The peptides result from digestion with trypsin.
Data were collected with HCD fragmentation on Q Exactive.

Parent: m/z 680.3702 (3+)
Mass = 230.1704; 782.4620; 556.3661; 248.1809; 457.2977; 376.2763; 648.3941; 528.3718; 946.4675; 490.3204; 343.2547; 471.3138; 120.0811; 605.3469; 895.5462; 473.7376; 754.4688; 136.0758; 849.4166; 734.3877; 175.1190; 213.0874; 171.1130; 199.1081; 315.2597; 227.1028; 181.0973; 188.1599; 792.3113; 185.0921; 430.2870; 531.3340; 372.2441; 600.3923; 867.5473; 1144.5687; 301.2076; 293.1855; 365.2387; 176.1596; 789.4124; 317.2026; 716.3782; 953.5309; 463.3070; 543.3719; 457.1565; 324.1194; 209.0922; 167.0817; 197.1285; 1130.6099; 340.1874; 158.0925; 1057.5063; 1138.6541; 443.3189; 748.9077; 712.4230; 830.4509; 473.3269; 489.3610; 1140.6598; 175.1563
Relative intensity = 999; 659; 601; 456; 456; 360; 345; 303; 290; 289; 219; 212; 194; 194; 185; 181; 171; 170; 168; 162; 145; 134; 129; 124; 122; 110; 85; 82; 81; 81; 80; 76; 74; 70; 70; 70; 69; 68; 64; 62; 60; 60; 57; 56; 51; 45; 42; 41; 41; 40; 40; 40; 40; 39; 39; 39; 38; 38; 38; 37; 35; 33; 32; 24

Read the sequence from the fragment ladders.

A precursor at m/z 680.3702 with charge 3+ means a neutral mass of 2038.089 Da.

Reading the y ions from the C-terminus, with water plus a proton (19.018) as the start:
y1 376.2763: +357.2585 = K(+229.16)
y2 490.3204: +114.0441 = N
y3 605.3469: +115.0265 = D
y4 734.3877: +129.0408 = E
y5 849.4166: +115.0289 = D
y6 946.4675: +97.0509 = P
y8 1144.5687: +198.1012 = a gap, perhaps P + T
Whole peptide (MH+) minus the last y ion: 894.53 = a stretch of undetermined residues

The b ladder begins at 1.007 (a proton) and is read from the N-terminus:
b1 343.2547: +342.2474 = L/I with the terminal +229.16
b2 457.2977: +114.0430 = N
b3 556.3661: +99.0684 = V
b5 782.4620: +226.0959 = a gap, perhaps E + P
b6 895.5462: +113.0842 = L/I

So far the sequence reads [+229.1629]-LNV<gap 226.0959>L<gap 198.1012>PDEDNK[+229.1629], with masses in place of the unread parts. Each L may be isoleucine.

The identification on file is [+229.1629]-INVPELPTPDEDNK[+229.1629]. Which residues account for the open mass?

Gap 226.0959 -> PE (226.095)
Gap 198.1012 -> PT (198.100)
The whole peptide comes to 2038.099 Da, against 2038.089 measured.

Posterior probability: 99%
Ions assigned:
m/z 230.1704: intact tag
m/z 782.4620: b5
m/z 556.3661: b3
m/z 457.2977: b2
m/z 376.2763: y1
m/z 528.3718: a3
m/z 946.4675: y6
m/z 490.3204: y2
m/z 343.2547: b1
m/z 605.3469: y3
m/z 895.5462: b6
m/z 473.7376: y6++
m/z 754.4688: a5
m/z 849.4166: y5
m/z 734.3877: y4
m/z 213.0874: internal-PD
m/z 171.1130: internal-PT-CO
m/z 199.1081: internal-PT
m/z 315.2597: a1
m/z 227.1028: internal-PE
m/z 181.0973: internal-PT-H2O
m/z 185.0921: internal-PD-CO
m/z 867.5473: a6
m/z 1144.5687: y8
m/z 716.3782: y4-H2O
m/z 457.1565: internal-PDED
m/z 209.0922: internal-PE-H2O
m/z 197.1285: internal-VP
m/z 340.1874: internal-PEL